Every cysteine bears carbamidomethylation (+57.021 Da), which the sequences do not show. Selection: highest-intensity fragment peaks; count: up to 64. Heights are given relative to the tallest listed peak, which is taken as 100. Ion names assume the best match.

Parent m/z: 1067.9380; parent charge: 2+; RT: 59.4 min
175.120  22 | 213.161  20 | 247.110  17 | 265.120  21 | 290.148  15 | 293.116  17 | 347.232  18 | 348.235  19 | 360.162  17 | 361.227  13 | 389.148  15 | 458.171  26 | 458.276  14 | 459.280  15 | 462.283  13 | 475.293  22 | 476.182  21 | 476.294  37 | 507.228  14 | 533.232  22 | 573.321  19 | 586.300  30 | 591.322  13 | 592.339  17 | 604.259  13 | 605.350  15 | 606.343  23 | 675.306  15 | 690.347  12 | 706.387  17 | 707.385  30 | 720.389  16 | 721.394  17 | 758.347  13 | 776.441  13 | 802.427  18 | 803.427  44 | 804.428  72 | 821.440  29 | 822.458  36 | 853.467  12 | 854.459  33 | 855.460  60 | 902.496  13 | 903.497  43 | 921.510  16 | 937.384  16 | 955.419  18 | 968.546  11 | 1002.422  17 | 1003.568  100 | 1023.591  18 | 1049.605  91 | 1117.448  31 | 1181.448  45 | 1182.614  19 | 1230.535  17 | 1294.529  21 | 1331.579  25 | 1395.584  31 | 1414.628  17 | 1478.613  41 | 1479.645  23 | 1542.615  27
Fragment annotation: 175.120 [y1 +R], 290.148 [y2 +D], 533.232 [y4 +NE], 675.306 [y6 +AA], 937.384 [y8 +DM(ox)], 1181.448 [y10 +DE], 1294.529 [y11 +L], 1395.584 [y12 +T], 1542.615 [y13 +M(ox)], 293.116 [b2 +EY], 758.347 [y7-CH4SO], 1002.422 [y9-CH4SO], 1117.448 [y10-CH4SO], 1230.535 [y11-CH4SO], 1331.579 [y12-CH4SO], 1478.613 [y13-CH4SO], 389.148 [b3-H2O], 476.182 [b4-H2O], 265.120 [a2]
Rank 1: EYNSVM(ox)TLDEDM(ox)AANEDR (99%)
Mods: oxidation on M6 and oxidation on M12
Chemical formula: C84H131N23O38S2
Calculated monoisotopic mass: 2133.8467 Da
Mass error: +6.9 ppm
Matched intensity: 27%
Cleavages seen: 10 of 17
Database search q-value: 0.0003
Measured neutral mass: 2133.861 Da

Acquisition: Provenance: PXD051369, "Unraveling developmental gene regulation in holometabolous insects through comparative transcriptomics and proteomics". organism=Bombyx mori. The sample: material: whole animal; time: egg, freshly laid (white); stage: egg. Proteolysis was carried out with trypsin. Instrument: Orbitrap Exploris 480; fragmentation: HCD.